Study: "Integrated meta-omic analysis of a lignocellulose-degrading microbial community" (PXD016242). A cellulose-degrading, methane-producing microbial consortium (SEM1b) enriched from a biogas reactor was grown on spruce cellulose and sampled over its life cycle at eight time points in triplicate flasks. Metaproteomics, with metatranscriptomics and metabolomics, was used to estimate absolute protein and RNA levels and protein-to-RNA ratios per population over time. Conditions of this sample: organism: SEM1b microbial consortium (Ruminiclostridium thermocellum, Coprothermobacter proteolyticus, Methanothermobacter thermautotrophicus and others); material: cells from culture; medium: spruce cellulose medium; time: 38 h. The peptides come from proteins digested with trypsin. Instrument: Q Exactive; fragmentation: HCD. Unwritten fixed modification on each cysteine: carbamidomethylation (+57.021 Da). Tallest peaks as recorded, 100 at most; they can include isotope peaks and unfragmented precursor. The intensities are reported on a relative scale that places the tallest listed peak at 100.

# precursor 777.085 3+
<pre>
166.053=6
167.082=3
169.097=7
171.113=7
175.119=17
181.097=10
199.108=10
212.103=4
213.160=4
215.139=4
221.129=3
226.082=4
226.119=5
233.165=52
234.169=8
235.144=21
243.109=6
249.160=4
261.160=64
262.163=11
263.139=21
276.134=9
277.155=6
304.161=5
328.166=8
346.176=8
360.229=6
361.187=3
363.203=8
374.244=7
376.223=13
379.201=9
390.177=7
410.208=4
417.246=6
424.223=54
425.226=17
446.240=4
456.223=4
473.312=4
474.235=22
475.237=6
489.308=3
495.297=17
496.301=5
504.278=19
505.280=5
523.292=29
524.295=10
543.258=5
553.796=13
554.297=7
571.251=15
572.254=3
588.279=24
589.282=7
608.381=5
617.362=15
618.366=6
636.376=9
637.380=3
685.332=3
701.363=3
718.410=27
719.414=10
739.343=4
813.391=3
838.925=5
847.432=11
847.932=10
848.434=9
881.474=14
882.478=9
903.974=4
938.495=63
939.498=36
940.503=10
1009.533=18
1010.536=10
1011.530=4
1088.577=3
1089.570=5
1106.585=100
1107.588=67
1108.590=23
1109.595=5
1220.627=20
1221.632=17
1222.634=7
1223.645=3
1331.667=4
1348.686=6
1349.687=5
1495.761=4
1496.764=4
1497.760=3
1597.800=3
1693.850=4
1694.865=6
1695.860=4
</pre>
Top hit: FLYVIPTFQNPAGYTLSLER
Assignment confidence: confident, 99%
Calculated monoisotopic mass: 2328.2154 Da
Share of listed intensity explained: 91%
Measured neutral mass: 2328.233 Da
Interpreted peaks: 1106.585 [y10+], 1107.588 [y10+ M+1], 261.160 [b2+], 938.495 [y8+], 424.223 [b3+], 233.165 [a2+], 939.498 [y8+ M+1], 523.292 [b4+], 718.410 [y6+], 588.279 [internal PTFQN], 1108.590 [y10+ M+2], 474.235 [internal PTFQ], 263.139 [internal YV], 235.144 [internal YV-CO], 1220.627 [y11+], 504.278 [y4+], 1009.533 [y9+], 175.119 [y1+], 1221.632 [y11+ M+1], 495.297 [a4+], 425.226 [b3+ M+1], 617.362 [y5+], 881.474 [y7+], 376.223 [internal LYV], 553.796 [y10++], 847.432 [y15++], 262.163 [b2+ M+1], 1010.536 [y9+ M+1], 524.295 [b4+ M+1], 181.097 [internal PT-H2O], 199.108 [internal PT], 719.414 [y6+ M+1], 847.932 [y15++ M+1], 940.503 [y8+ M+2], 276.134 [internal FQ], 882.478 [y7+ M+1], 848.434 [y15++ M+2], 636.376 [b5+], 328.166 [internal PTF-H2O], 346.176 [internal PTF], 234.169 [a2+ M+1], 554.297 [y10++ M+1], 1222.634 [y11+ M+2], 589.282 [internal PTFQN M+1], 390.177 [internal FQN], 171.113 [internal PT-CO], 169.097 [internal PA], 243.109 [internal QN], 475.237 [internal PTFQ M+1], 417.246 [y3+], 1348.686 [y12+], 277.155 [internal LY], 618.366 [y5+ M+1], 1694.865 [b15-H2O+], 1349.687 [y12+ M+1], 226.119 [internal PAG], 838.925 [y15-NH3++], 304.161 [y2+], 505.280 [y4+ M+1], 1109.595 [y10+ M+3], 608.381 [a5+], 496.301 [a4+ M+1], 1331.667 [y12-NH3+], 1695.860 [b15-H2O+ M+1], 1011.530 [y9+ M+2], 212.103 [internal NP], 1693.850 [y15+], 249.160 [internal LY-CO], 1495.761 [y13+], 215.139 [internal TL], 213.160 [internal VI], 1496.764 [y13+ M+1], 903.974 [y16++], 489.308 [internal LYVI], 1223.645 [y11+ M+3], 1497.760 [y13+ M+2], 685.332 [internal PTFQNP], 1088.577 [y10-H2O+], 637.380 [b5+ M+1]